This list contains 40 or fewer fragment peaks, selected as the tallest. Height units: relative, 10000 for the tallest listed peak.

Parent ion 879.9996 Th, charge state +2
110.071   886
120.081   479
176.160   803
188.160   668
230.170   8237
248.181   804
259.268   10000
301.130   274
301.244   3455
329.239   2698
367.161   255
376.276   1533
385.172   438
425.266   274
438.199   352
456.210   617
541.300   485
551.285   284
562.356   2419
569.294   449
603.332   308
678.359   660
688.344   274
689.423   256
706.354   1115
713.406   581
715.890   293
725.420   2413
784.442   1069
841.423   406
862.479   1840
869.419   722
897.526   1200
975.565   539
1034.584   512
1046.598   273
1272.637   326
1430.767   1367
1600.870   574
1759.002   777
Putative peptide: [+229.1629]-VPGTEALHYWK[+229.1629]
Confidence: almost certain, 99%
PTMs: a TMT 6/10/11-plex tag on the N-terminus and a TMT 6/10/11-plex tag on K11
Intensity explained: 63%
From protein: Putative ring-cleaving dioxygenase MhqA (mhqA, O34689)
Precursor neutral mass: 1757.985 Da
Stretches of unproven order: P2-E5
Ions assigned: 230.170: whole tag; 301.244: a1; 329.239: b1; 562.356: y2; 725.420: y3; 862.479: y4; 376.276: y1; 1430.767: y10; 897.526: b7; 784.442: b6; 110.071: immonium H; 1759.002: p; 456.210: int. PGTEA; 713.406: b5; 975.565: y5; 1034.584: b8; 569.294: int. PGTEAL; 385.172: int. PGTE; 715.890: y10++; 301.130: int. HY; 1046.598: y6

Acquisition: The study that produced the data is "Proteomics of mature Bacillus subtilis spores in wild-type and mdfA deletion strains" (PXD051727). Taxon: Bacillus subtilis PY79. Digestion was done with trypsin. Spectrometer: Orbitrap Fusion.